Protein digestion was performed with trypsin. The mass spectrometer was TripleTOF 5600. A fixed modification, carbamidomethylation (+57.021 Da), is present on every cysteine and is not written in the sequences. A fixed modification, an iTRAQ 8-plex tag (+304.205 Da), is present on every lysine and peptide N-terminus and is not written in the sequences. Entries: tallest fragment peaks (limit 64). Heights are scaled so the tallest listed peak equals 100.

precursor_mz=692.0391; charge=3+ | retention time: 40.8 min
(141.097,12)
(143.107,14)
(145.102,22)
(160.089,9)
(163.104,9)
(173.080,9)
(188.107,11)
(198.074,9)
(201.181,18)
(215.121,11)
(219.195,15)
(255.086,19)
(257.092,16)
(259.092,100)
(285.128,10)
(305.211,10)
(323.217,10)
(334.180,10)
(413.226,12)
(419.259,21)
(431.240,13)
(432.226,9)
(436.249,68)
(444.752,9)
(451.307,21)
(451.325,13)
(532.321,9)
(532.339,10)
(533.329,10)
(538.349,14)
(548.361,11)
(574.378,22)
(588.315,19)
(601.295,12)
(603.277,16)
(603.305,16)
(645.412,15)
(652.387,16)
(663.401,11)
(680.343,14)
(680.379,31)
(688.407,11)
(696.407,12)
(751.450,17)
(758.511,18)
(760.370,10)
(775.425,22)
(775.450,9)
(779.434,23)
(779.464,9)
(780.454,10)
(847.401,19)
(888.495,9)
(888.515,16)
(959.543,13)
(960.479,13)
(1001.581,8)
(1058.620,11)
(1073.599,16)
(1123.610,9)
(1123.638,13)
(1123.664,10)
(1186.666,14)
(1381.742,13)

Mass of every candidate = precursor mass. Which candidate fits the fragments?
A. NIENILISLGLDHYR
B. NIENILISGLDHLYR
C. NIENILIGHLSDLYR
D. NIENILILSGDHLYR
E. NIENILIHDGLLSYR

Option D, NIENILILSGDHLYR. Match counts for b and y ions: 9 for A, 9 for B, 8 for C, 11 for D and 8 for E.

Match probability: 0.99
Assignments:
mz,ion
588.32,y4
760.37,y6 +GD
847.40,y7 +S
960.48,y8 +L
1073.60,y9 +I
1186.67,y10 +L
419.26,b1 +N
532.34,b2 +I
775.43,b4 +EN
888.52,b5 +I
1001.58,b6 +L
305.21,tag ion